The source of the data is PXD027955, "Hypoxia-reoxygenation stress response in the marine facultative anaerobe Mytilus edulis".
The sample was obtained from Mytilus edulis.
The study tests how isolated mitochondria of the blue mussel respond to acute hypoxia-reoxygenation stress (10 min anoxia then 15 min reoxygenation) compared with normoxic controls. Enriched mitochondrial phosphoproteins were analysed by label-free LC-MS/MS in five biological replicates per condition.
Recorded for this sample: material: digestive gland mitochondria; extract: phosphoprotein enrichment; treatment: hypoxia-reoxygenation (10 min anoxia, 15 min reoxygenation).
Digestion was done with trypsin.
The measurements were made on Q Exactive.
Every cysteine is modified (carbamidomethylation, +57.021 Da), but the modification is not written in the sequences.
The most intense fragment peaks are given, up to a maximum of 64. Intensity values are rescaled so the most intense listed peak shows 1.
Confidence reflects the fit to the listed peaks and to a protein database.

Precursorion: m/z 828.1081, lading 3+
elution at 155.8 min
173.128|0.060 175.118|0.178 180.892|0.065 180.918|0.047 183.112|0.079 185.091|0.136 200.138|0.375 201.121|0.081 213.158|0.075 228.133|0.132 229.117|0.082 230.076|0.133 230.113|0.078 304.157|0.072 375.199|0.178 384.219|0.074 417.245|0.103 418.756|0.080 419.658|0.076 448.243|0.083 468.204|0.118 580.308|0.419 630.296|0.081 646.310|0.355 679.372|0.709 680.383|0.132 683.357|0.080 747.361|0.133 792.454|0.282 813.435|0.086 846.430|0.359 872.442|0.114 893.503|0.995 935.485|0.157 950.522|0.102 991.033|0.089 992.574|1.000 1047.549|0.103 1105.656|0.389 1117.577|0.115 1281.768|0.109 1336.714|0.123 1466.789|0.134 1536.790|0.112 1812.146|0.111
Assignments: 175.118 [y1]; 304.157 [y2]; 417.245 [y3]; 580.308 [y4]; 679.372 [y5]; 792.454 [y6]; 893.503 [y7]; 992.574 [y8]; 1105.656 [y9]; 1336.714 [y11]; 1536.790 [y13]; 228.133 [b2]; 375.199 [b3]; 200.138 [a2]; 173.128 [int VT-28]; 183.112 [int VT-18]; 201.121 [int VT]; 213.158 [int IV]; 230.113 [int SAA]; 384.219 [int AAQL]
Proposed sequence: NLFSAAQLTAECAIVTLVYLER, almost certain
Mods: only the fixed ones
Formula: C111H180N28O34S
Calculated mass: 2481.2937 Da
Protein's organism: Mytilus edulis
Residues the ladder does not order: N1-L2, S4-T9, A10-E11, C12-A13